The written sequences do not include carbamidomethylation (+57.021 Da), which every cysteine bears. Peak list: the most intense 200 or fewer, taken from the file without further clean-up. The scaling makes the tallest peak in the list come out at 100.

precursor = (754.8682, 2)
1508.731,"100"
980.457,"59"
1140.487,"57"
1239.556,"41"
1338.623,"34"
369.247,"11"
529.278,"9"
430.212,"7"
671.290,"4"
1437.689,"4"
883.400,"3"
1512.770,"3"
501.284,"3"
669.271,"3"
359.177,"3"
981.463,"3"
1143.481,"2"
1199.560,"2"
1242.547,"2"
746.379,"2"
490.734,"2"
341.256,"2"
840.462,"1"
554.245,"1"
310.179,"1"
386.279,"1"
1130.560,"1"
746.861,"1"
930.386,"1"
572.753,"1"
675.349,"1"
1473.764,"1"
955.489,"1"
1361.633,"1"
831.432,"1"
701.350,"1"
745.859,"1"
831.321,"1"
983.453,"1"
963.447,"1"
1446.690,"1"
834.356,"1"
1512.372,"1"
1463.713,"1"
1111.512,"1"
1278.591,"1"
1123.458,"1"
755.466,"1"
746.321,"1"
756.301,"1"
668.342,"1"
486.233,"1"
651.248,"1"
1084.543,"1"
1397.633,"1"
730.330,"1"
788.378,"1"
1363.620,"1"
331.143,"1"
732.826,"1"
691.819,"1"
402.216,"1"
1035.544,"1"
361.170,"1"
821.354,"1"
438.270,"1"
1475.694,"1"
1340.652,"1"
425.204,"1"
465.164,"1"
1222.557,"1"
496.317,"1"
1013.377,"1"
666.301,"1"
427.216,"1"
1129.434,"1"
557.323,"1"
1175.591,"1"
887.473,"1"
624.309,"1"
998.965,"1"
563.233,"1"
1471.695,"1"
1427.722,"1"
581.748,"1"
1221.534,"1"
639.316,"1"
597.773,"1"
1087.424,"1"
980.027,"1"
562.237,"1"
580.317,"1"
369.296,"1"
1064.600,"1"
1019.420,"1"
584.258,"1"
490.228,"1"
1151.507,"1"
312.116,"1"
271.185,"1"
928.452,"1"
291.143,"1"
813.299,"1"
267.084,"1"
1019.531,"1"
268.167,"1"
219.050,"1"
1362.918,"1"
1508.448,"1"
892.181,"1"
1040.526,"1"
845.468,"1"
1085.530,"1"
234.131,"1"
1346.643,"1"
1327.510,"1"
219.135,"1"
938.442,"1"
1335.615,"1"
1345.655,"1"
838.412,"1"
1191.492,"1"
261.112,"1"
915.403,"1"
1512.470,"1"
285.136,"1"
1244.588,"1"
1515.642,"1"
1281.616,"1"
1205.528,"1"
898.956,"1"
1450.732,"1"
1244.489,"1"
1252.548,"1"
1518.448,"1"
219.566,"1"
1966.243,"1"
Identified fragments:
m/z 310.179: y2
m/z 425.204: y3
m/z 554.245: y4
m/z 669.271: y5
m/z 883.400: y6
m/z 980.457: y7
m/z 490.734: y7++
m/z 1140.487: y8
m/z 1239.556: y9
m/z 1338.623: y10
m/z 1437.689: y11
m/z 369.247: b4
m/z 529.278: b5
m/z 840.462: b7
m/z 955.489: b8
m/z 1084.543: b9
m/z 1199.560: b10
m/z 1123.458: y8-NH3
m/z 562.237: y8-NH3++
m/z 1221.534: y9-H2O
m/z 341.256: a4
m/z 501.284: a5
m/z 745.859: precursor-H2O++
m/z 1508.731: precursor
m/z 359.177: int. VVC
m/z 427.216: int. PK[+86.0368]D
m/z 671.290: int. PK[+86.0368]DED
m/z 834.356: int. PK[+86.0368]DEDY
m/z 981.463: y7 iso1
Sequence: AVVVCPK[+86.0368]DEDYK
Chance of being right: 0.90
Elemental formula: C66H105N15O23S; Matched intensity: 84%; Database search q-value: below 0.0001; Residues the ladder does not order: Y11-K12

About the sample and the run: The sample derives from Mus musculus. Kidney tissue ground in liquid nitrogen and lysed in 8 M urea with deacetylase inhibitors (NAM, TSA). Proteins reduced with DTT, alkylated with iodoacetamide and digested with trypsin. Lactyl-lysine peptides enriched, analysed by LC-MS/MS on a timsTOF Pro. Sample conditions: material: kidney. Digestion enzyme: trypsin. Which instrument? timsTOF Pro. Peaks come from MaxQuant's processed lists, in which most multiply charged fragments are given as 1+.